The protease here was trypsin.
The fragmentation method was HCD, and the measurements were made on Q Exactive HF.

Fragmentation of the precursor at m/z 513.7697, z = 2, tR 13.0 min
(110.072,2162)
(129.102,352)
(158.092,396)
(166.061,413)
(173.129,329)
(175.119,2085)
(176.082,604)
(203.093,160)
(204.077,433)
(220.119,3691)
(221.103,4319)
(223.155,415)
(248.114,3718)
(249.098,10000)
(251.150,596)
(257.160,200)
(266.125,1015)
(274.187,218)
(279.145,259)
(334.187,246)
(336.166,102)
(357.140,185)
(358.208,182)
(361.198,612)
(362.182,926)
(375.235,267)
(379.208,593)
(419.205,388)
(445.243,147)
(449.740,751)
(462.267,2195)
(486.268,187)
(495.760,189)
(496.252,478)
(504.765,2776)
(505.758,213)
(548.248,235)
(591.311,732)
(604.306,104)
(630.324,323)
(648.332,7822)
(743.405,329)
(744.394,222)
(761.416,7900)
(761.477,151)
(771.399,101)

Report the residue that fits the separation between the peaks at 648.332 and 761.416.
The gap equals 113.084 and corresponds to leucine or isoleucine (L/I), which has a residue mass of 113.084.

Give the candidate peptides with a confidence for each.
QHLAQHHR (0.95)

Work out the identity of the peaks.
m/z 110.072: immonium H
m/z 158.092: y1-NH3
m/z 175.119: y1
m/z 223.155: int HL-CO
m/z 248.114: b2-H2O
m/z 249.098: b2-NH3
m/z 251.150: int HL
m/z 266.125: b2
m/z 361.198: b3-H2O
m/z 362.182: b3-NH3
m/z 379.208: b3
m/z 449.740: y7²⁺
m/z 504.765: precursor-H2O²⁺
m/z 648.332: y5
m/z 744.394: y6-NH3
m/z 761.416: y6

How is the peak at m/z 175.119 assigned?
m/z 175.119 is due to y1, that is, the last residue (R), charge 1+.